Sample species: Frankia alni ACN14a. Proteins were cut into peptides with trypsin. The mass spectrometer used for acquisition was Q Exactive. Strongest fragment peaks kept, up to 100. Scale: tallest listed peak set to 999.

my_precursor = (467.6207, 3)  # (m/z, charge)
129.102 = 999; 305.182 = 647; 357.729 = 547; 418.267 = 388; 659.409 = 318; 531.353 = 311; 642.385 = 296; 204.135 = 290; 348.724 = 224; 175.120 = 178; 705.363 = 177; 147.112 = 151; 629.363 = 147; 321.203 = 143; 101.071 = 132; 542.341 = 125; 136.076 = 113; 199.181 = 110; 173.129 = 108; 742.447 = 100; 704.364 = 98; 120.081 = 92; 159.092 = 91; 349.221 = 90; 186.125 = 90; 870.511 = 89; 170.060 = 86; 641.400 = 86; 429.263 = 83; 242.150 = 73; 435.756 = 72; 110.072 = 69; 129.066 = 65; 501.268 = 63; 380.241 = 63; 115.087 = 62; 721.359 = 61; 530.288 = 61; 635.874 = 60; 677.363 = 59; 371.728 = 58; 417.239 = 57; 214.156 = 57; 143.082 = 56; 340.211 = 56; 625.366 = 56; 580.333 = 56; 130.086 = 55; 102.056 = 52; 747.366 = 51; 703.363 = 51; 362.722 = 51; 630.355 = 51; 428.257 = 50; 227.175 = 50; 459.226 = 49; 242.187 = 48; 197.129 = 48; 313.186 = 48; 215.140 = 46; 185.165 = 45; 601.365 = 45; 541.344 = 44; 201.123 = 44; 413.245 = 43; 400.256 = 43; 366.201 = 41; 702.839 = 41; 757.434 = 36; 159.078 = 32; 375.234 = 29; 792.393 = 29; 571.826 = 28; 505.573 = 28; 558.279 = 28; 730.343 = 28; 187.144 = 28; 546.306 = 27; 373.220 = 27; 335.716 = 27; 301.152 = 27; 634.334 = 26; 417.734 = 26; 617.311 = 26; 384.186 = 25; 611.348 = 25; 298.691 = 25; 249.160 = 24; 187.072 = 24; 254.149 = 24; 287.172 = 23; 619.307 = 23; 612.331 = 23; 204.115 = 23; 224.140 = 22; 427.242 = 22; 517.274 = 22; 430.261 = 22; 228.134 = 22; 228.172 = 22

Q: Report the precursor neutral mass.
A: 1399.840 Da = 3 × (m/z − 1.00728).

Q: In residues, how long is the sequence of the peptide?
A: 13 amino acid residues.

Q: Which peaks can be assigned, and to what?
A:
m/z 147.112: y1
m/z 204.135: y2
m/z 305.182: y3
m/z 418.267: y4
m/z 531.353: y5
m/z 659.409: y6
m/z 430.261: y8^2
m/z 580.333: y11^2
m/z 242.187: b2
m/z 214.156: b4^2
m/z 742.447: b7
m/z 371.728: b7^2
m/z 870.511: b8
m/z 435.756: b8^2
m/z 129.102: y1-H2O
m/z 130.086: y1-NH3
m/z 186.125: y2-H2O
m/z 287.172: y3-H2O
m/z 400.256: y4-H2O
m/z 201.123: y4-NH3^2
m/z 641.400: y6-H2O
m/z 642.385: y6-NH3
m/z 321.203: y6-H2O^2
m/z 571.826: y11-NH3^2
m/z 635.874: y12-NH3^2
m/z 625.366: b6-H2O
m/z 313.186: b6-H2O^2
m/z 362.722: b7-H2O^2
m/z 427.242: b8-NH3^2
m/z 301.152: int(KGD)
m/z 101.071: imm Q

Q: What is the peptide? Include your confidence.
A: IKKGDTVQIITGK, 0.99

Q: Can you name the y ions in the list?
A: y1, y2, y3, y4, y5, y6, y8 and y11.

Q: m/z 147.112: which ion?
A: The peak at m/z 147.112 is assigned to y1, which represents the last residue (K), charge 1+.

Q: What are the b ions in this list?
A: b2, b4, b7 and b8.

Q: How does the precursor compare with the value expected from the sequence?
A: The calculated m/z equals 467.6206; accordingly, the error equals +0.3 ppm.